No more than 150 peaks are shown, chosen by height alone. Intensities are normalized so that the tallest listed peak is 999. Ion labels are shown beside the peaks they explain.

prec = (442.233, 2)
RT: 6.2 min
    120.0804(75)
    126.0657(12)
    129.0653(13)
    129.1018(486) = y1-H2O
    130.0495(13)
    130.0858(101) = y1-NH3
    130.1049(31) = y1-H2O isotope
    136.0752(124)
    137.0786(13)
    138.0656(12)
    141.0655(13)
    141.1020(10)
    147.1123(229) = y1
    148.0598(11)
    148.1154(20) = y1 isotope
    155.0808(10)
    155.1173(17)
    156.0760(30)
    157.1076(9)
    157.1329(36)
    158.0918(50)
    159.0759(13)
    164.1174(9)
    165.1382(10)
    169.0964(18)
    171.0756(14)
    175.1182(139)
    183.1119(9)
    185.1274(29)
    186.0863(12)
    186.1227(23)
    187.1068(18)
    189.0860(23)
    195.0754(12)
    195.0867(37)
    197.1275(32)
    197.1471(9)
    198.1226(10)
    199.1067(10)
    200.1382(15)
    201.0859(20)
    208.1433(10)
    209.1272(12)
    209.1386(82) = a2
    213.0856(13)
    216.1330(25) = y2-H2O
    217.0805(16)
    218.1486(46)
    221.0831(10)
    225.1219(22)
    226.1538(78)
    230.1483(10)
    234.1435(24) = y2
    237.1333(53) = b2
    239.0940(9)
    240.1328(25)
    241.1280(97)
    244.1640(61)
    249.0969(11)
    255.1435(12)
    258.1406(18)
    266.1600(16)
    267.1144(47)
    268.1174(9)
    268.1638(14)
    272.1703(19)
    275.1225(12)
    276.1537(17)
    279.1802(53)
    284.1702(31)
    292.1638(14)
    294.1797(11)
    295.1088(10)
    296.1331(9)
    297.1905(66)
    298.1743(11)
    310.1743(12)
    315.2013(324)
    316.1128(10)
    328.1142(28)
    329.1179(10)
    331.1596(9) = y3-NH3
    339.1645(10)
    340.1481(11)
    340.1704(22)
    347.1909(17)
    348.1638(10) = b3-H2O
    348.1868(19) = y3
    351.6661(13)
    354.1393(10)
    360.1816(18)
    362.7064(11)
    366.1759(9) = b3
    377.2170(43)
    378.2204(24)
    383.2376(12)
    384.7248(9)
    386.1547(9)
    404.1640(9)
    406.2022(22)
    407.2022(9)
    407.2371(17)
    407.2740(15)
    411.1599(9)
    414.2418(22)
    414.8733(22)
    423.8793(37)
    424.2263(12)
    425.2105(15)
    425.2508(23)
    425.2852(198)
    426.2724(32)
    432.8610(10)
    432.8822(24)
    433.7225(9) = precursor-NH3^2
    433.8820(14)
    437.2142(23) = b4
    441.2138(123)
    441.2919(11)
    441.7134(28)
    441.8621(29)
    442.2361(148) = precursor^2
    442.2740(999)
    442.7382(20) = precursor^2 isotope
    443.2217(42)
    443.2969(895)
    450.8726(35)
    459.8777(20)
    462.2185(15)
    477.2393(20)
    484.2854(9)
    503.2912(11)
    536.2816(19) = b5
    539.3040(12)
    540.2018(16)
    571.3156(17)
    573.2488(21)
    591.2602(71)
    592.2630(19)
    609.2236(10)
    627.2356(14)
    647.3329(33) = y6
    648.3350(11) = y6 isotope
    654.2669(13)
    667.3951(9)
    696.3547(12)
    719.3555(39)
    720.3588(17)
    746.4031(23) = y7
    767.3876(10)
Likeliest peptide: HVEAVNSK [98%]
PTMs: none; Formula: C37H62N12O13; Organism: Mus musculus; Precursor neutral mass: 882.451 Da; Order taken from the database: none

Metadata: Material from Mus musculus was analysed. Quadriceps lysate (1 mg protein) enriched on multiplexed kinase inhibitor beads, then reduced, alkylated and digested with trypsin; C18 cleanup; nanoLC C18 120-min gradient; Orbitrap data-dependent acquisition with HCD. Conditions of this sample: strain: C57BL/6J; material: quadriceps muscle; extract: multiplexed kinase inhibitor bead enrichment. The proteins underwent trypsin digestion. Run on Q Exactive HF, fragmented with HCD.